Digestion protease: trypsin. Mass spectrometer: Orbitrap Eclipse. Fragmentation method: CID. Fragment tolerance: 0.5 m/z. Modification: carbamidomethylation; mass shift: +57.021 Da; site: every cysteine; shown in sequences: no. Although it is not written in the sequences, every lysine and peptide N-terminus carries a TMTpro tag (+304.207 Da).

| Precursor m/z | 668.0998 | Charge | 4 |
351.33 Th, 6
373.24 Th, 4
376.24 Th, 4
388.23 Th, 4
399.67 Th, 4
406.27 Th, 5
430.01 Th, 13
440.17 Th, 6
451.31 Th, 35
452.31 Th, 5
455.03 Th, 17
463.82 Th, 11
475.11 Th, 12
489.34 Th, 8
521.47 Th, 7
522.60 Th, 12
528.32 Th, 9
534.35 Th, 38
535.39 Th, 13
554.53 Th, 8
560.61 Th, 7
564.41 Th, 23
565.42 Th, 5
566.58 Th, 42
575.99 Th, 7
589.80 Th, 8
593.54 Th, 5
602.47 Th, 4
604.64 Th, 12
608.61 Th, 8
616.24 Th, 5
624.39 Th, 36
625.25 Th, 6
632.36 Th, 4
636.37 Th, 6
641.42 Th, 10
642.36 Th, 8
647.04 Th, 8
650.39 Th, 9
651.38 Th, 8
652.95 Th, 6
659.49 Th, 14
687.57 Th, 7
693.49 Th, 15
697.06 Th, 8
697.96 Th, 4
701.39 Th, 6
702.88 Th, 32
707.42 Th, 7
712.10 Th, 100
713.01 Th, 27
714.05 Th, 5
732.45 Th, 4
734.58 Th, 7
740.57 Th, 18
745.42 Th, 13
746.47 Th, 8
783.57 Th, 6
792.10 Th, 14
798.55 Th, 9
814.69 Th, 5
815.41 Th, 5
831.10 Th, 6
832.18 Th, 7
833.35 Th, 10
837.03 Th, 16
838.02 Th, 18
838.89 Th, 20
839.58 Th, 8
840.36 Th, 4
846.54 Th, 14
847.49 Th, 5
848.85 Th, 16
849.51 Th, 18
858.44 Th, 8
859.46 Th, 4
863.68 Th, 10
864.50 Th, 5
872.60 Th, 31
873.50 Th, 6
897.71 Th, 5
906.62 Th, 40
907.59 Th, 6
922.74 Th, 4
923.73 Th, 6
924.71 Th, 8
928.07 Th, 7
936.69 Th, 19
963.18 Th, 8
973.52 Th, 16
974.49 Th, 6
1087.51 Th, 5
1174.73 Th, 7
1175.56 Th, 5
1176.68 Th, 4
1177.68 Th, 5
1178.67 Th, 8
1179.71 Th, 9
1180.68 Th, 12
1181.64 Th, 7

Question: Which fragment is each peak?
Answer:
451.31	y1 +K
564.41	y2 +L
701.39	y3 +H
798.55	y4 +P
463.82	y5 2+ +Q
1178.67	y7 +HD
589.80	y7 2+
712.10	y9 2+ +PF
475.11	y9 3+
792.10	y10 2+ +C
528.32	y10 3+
848.85	y11 2+ +N
566.58	y11 3+
906.62	y12 2+ +D
604.64	y12 3+
963.18	y13 2+ +L
406.27	b1 +T
534.35	b2 +Q
745.42	b4 +PN
858.44	b5 +L
973.52	b6 +D
1087.51	b7 +N
624.39	b8 2+ +C
872.60	b12 2+
936.69	b13 2+ +Q
702.88	b15 3+ or y9-H2O 2+
452.31	y1 isotope
535.39	b2 isotope
565.42	y2 isotope
859.46	b5 isotope
974.49	b6 isotope

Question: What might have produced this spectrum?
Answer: TQPNLDNCPFHDQPHLK
Conf.: confident, 99%

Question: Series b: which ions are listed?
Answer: b1, b2, b4, b5, b6, b7, b8, b12 and b13.

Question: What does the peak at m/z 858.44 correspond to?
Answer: It is b5 at m/z 858.44: the first 5 residues (TQPNL), charge 1+.

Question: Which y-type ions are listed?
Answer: y1, y2, y3, y4, y5, y7, y9, y10, y11, y12 and y13.